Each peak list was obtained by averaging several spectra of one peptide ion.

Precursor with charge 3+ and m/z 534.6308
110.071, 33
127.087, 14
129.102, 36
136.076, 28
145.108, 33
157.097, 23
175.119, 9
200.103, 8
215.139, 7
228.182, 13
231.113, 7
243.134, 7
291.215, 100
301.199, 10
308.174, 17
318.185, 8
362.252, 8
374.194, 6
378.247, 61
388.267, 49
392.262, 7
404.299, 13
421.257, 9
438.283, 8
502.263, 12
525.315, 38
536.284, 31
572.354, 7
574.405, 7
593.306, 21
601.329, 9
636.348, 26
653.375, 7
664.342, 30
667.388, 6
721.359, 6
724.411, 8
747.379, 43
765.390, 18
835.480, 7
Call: [iTRAQ4plex]-YIDGATLAQFSK[iTRAQ4plex] - 0.99
Mods: an iTRAQ 4-plex tag on the N-terminus and an iTRAQ 4-plex tag on K12
Elemental formula: C68[13C]6H116N16[15N]2O21
Monoisotopic mass: 1600.8704 Da
Backbone bonds with an ion: 11 of 11
Residues the ladder does not order: none
Fragment assignments:
136.076  Imm-Y
145.108  whole tag
200.103  int AQ
215.139  int TL
291.215  y1
308.174  b1
318.185  y4-H2O++
378.247  y2
421.257  b2
525.315  y3
536.284  b3
593.306  b4
636.348  y4-NH3
653.375  y4
664.342  b5
724.411  y5
747.379  b6-H2O
765.390  b6

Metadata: The material is from Plasmodium falciparum. Fragment ions were generated by HCD.